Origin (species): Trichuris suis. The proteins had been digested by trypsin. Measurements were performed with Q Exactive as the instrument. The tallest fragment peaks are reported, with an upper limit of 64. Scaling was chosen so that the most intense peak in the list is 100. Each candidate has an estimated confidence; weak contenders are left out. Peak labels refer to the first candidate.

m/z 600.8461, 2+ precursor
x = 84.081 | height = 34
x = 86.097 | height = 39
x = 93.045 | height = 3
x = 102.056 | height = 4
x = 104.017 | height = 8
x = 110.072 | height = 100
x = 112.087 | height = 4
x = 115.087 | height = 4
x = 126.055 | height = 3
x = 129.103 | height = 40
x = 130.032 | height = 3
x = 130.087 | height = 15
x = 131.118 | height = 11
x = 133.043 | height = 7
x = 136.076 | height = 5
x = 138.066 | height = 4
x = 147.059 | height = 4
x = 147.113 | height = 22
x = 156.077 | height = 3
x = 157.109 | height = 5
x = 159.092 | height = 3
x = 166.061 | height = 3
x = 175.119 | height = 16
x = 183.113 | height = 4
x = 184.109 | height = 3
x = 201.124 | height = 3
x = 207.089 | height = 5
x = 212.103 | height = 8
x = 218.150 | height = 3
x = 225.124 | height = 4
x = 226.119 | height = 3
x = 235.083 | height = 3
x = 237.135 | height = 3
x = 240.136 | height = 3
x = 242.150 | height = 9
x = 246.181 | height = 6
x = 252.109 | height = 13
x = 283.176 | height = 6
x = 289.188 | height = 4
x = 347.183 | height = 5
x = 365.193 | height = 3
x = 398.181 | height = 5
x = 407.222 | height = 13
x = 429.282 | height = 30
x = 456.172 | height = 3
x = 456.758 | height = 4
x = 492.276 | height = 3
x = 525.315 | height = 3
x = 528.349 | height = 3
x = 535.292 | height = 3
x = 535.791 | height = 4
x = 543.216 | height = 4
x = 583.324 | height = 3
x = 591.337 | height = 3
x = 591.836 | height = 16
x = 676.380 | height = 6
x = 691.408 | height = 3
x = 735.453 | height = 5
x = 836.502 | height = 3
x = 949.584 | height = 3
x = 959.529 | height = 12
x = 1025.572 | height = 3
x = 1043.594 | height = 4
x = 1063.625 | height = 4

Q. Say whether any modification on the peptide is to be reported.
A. None to report.

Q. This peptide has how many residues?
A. It has 11 residues.

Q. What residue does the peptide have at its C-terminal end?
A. Lysine (K).

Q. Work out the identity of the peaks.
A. [(84.081, "immonium K-NH3"), (86.097, "immonium L/I"), (110.072, "immonium H"), (129.103, "y1-H2O"), (130.087, "y1-NH3"), (147.113, "y1"), (201.124, "y2-NH3"), (218.150, "y2"), (235.083, "b2-NH3"), (237.135, "int HV"), (242.150, "int VAA"), (252.109, "b2"), (289.188, "y3"), (347.183, "b3-H2O"), (365.193, "b3"), (407.222, "b7^2"), (456.758, "b8^2"), (492.276, "b9^2"), (525.315, "y5"), (591.836, "precursor-H2O^2"), (676.380, "b6"), (735.453, "y7"), (836.502, "y8"), (949.584, "y9"), (1063.625, "y10")]

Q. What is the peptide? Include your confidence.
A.
#1 HNITPLHVAAK 99%